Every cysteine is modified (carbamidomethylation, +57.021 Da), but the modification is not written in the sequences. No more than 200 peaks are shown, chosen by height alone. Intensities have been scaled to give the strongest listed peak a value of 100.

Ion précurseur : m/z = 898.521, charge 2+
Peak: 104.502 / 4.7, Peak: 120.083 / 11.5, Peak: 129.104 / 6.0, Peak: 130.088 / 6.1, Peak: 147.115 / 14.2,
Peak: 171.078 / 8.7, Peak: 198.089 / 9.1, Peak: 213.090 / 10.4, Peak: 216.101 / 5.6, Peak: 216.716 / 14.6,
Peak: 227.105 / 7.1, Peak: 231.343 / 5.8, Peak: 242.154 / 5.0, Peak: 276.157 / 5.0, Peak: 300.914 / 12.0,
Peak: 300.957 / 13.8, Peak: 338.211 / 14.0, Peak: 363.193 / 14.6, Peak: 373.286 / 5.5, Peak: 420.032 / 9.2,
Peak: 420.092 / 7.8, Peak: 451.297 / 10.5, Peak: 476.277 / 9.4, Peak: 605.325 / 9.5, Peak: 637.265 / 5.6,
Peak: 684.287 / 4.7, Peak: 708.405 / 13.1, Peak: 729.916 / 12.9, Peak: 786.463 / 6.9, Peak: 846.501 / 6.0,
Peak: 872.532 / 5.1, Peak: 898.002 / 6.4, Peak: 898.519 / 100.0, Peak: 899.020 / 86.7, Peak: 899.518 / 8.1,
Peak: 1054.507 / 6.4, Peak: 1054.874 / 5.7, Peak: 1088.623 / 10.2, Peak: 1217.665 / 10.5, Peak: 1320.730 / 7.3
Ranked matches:
1. [Gln->pyro-Glu]-QILLQELEKLEISEK (high, 99%)
Molecular formula: C81H138N18O27
Monoisotopic mass: 1794.9979 Da
Explained intensity: 69%
Cleavages seen: 11 of 14
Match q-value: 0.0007
Order taken from the database: Q1-I2, L7-E8, K9-L10
Ion assignments:
898.519 precursor++
899.020 precursor++ 13C
363.193 y3+
147.115 y1+
338.211 b3+
708.405 b6+
729.916 y12++
1217.665 y10+
451.297 b4+
1088.623 y9+
605.325 y5+
476.277 y4+
899.518 precursor++ 13C2
1320.730 b11+
786.463 y13++
130.088 y1-NH3+
129.104 y1-H2O+
846.501 y7+
242.154 internal LQ
276.157 y2+

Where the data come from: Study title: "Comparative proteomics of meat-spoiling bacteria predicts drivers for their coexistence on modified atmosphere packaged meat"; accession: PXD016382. The sample: material: bacterial cells; medium: meat simulation medium; time: exponential growth phase. Digestion: trypsin. The fragmentation method was HCD, and the measurements were made on Q Exactive HF-X.